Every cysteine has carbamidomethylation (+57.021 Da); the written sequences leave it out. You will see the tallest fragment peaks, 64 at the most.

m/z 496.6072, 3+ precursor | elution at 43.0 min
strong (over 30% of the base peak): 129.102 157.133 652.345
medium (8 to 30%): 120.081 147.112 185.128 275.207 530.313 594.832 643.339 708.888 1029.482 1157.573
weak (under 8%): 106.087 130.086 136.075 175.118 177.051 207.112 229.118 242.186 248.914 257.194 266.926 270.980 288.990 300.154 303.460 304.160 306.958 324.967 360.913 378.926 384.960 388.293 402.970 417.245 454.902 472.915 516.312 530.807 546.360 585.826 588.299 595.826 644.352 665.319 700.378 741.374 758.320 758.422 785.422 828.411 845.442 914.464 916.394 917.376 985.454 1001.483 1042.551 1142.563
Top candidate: ALDELREDGTLKK
Conf.: 0.99
Modified residues: none | Molecular formula: C63H110N18O23 | Calculated monoisotopic mass: 1486.7991 Da | Mass error: +0.4 ppm | Intensity explained: 63% | Bond coverage: 8 of 12 | Protein: ABC transporter (Binding lipoprotein) (BATR1942_20555, A0ABM5M4D4) | Protein positions: 236-248
Fragment annotation:
129.102	y1-H2O
130.086	y1-NH3
147.112	y1
157.133	a2
185.128	b2
229.118	int(LD)
242.186	int(LK)
275.207	y2
300.154	b3
388.293	y3
530.313	y9++
546.360	y5
585.826	y10-H2O++
594.832	y10++
643.339	y11-H2O++
652.345	y11++
700.378	y12-NH3++
708.888	y12++

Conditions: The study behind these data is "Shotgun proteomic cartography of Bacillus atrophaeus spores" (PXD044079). The sample originates from Bacillus atrophaeus ATCC 9372. Sample conditions: strain: ATCC 9372; material: spores; extract: SDS-PAGE single band, trypsin digest. Protease: trypsin. Acquisition was done on Q Exactive HF.